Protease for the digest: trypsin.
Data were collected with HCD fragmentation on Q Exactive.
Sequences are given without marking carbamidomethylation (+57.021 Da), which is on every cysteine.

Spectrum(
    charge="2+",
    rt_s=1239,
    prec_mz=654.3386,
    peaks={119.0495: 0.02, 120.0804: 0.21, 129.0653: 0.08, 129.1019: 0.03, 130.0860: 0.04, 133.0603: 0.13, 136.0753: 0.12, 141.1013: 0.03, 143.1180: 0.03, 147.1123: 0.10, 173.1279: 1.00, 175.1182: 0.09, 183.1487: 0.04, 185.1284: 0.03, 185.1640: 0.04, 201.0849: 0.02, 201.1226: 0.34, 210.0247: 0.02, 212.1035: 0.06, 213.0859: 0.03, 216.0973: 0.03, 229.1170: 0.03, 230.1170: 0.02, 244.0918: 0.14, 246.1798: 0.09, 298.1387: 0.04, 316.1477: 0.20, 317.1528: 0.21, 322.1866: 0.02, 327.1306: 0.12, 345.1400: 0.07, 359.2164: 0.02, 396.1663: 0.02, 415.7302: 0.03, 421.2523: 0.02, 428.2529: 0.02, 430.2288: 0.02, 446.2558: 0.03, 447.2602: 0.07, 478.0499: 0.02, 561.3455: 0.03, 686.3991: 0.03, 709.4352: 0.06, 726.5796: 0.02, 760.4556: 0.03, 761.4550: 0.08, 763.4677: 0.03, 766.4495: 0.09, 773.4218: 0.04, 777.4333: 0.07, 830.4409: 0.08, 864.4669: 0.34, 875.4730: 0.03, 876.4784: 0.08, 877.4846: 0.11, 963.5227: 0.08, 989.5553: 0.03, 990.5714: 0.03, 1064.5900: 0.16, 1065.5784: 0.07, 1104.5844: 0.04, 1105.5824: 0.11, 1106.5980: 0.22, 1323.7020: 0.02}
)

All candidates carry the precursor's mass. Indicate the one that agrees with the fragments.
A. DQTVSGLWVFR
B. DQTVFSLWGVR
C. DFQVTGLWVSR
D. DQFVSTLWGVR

Choice A, DQTVSGLWVFR.

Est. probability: 0.99
Annotated peaks: imm. F at 120.08, y1 at 175.12, a2 at 216.10, b2 at 244.09, y2 at 322.19, b3-H2O at 327.13, b3 at 345.14, y3 at 421.25, y6 at 777.43, y7 at 864.47, y8 at 963.52, y9 at 1064.59